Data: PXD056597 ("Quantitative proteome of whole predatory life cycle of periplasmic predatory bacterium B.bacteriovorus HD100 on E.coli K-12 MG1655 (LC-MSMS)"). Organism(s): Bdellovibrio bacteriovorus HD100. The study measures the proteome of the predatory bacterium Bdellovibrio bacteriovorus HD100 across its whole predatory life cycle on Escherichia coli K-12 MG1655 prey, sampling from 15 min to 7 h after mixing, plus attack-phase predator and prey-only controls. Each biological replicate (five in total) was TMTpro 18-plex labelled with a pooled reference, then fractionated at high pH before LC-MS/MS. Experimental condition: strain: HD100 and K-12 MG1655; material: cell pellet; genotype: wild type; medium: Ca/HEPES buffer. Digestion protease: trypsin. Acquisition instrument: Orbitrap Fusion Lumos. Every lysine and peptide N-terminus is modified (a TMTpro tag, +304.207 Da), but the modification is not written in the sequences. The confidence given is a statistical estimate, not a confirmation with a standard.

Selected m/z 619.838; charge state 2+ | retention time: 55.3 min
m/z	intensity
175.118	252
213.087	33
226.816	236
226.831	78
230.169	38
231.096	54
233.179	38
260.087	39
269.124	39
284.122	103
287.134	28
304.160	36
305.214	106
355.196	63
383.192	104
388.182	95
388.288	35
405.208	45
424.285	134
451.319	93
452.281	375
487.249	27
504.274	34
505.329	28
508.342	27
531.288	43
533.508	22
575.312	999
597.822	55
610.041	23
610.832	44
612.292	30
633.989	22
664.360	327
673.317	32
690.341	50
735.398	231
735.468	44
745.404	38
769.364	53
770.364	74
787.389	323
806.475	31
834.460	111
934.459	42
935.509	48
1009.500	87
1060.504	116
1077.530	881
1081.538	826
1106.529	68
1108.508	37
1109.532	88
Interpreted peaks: [(175.118, "y1"), (304.160, "y2"), (405.208, "y3"), (504.274, "y4"), (575.312, "y5"), (690.341, "y6"), (787.389, "y7"), (452.281, "b1"), (664.360, "b3"), (735.398, "b4"), (834.460, "b5"), (935.509, "b6"), (287.134, "y2-NH3"), (388.182, "y3-NH3"), (487.249, "y4-NH3"), (673.317, "y6-NH3"), (770.364, "y7-NH3"), (424.285, "a1"), (806.475, "a5"), (610.832, "parent-H2O^2"), (213.087, "int. PD"), (231.096, "int. TE"), (284.122, "int. PDA"), (383.192, "int. PDAV"), (305.214, "cleaved tag")]
Putative peptide: FPDAVTER (prob. 99%)
Molecular formula: C49[13C]7H88N12[15N]2O17
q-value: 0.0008
Protein match: Sugar fermentation stimulation protein homolog (sfsA, P61662)
Species: Bdellovibrio bacteriovorus